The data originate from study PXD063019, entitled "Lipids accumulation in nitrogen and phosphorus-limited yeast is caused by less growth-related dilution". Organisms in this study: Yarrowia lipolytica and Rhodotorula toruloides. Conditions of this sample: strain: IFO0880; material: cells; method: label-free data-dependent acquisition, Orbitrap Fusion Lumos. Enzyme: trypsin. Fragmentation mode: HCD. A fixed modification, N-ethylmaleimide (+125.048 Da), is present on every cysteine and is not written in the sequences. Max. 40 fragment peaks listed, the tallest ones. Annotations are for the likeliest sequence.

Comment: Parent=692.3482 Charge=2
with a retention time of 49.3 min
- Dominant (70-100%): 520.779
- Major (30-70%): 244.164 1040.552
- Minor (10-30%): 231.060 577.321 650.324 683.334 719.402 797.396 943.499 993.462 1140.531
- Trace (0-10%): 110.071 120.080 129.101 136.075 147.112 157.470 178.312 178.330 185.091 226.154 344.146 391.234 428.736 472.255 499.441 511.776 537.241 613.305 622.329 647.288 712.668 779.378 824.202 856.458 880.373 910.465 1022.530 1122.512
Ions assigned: 147.112 y1, 244.164 y2, 391.234 y3, 719.402 y6, 856.458 y7, 428.736 y7^2, 943.499 y8, 472.255 y8^2, 1040.552 y9, 520.779 y9^2, 577.321 y10^2, 231.060 b2, 344.146 b3, 880.373 b8, 993.462 b9, 1140.531 b10, 129.101 y1-H2O, 226.154 y2-H2O, 1022.530 y9-H2O, 511.776 y9-H2O^2, 647.288 b6-H2O, 1122.512 b10-H2O, 683.334 precursor-H2O^2, 185.091 int PS, 537.241 int PSHTN, 650.324 int PSHTNI, 110.071 imm(H), 120.080 imm(F)
Best match: DDIPSHTNIFPK
Est. probability: 99%
Molecular formula: C62H94N16O20 | Precursor mass error: -0.9 ppm | Bond coverage: 9 of 11 | Peptide ends: one end was not made by the enzyme | Order taken from the database: T7-N8